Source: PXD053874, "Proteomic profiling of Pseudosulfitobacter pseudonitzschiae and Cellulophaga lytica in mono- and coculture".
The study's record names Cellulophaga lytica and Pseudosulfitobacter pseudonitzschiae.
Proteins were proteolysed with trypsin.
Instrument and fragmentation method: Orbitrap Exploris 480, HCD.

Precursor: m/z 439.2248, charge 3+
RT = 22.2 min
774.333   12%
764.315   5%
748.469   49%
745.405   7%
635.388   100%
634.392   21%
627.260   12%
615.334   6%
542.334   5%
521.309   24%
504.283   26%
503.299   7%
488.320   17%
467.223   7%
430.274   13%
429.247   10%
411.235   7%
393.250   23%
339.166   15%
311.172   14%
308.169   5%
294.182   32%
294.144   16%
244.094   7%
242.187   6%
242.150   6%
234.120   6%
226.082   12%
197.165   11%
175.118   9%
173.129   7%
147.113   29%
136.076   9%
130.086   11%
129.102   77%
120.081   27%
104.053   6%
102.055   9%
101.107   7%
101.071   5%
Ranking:
* KAQTLFDDYSK (prob. 90%)
PTMs: none; Formula: C59H90N14O20; Precursor error: +5.3 ppm; Intensity explained: 33%; Bonds covered: 4 of 10; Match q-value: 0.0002; Protein: Lipoprotein (Celly_2310, F0RGD9); Species: Cellulophaga lytica
Identified fragments: 147.113 y1; 627.260 y5; 774.333 y6; 429.247 b4; 542.334 b5; 129.102 y1-H2O; 130.086 y1-NH3; 311.172 b3-NH3; 411.235 b4-H2O; 101.107 a1; 101.071 immonium Q; 120.081 immonium F; 136.076 immonium Y